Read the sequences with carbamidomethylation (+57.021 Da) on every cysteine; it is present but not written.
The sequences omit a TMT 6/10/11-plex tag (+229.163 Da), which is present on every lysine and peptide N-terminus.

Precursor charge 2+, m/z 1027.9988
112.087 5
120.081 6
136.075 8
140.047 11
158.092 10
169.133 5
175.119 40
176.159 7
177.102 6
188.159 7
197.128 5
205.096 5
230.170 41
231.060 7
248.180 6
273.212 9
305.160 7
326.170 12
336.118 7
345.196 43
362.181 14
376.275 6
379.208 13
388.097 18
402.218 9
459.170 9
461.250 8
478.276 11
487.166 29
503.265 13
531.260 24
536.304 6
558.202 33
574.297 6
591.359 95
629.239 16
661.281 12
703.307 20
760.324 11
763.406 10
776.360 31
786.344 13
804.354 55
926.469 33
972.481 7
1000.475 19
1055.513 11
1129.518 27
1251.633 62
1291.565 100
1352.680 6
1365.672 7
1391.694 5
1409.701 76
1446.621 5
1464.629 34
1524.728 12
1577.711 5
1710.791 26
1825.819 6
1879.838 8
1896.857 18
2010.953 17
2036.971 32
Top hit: DGEDGTPVEYGDIVGFR - near certain, 99%
Modified residues: only the fixed ones | Molecular formula: C87[13C]4H136N21[15N]O32 | Theoretical neutral mass: 2053.9796 Da | Precursor mass error: +1.7 ppm | Explained intensity: 70% | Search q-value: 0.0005 | Protein match: Uncharacterized protein (NEMVEDRAFT_v1g239175, A7RLP7) | Residues: 175-191 | Protein's organism: Nematostella vectensis | Observed mass: 2053.983 Da
What each peak is: 112.087 [imm R-NH3]; 120.081 [imm F]; 136.075 [imm Y]; 158.092 [y1-NH3]; 169.133 [int. PV-CO]; 175.119 [y1]; 177.102 [int. GF-CO]; 197.128 [int. PV]; 205.096 [int. GF]; 230.170 [cleaved tag]; 305.160 [y2-NH3]; 326.170 [int. PVE]; 336.118 [int. YGD]; 345.196 [b1]; 362.181 [y3-NH3]; 379.208 [y3]; 402.218 [b2]; 461.250 [y4-NH3]; 478.276 [y4]; 503.265 [a3]; 531.260 [b3]; 591.359 [y5]; 661.281 [int. PVEYGD]; 703.307 [b5]; 763.406 [y7]; 776.360 [a6]; 786.344 [b6-H2O]; 804.354 [b6]; 926.469 [y8]; 972.481 [a8]; 1000.475 [b8]; 1055.513 [y9]; 1129.518 [b9]; 1251.633 [y11]; 1352.680 [y12]; 1391.694 [y13-H2O]; 1409.701 [y13]; 1446.621 [b12-H2O]; 1464.629 [b12]; 1524.728 [y14]; 1577.711 [b13]; 1710.791 [y16]

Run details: The sample derives from Nematostella vectensis. The sample: material: decellularized mesoglea (extracellular matrix). Enzymatic digestion was performed using trypsin. The mass spectrometer was Q Exactive.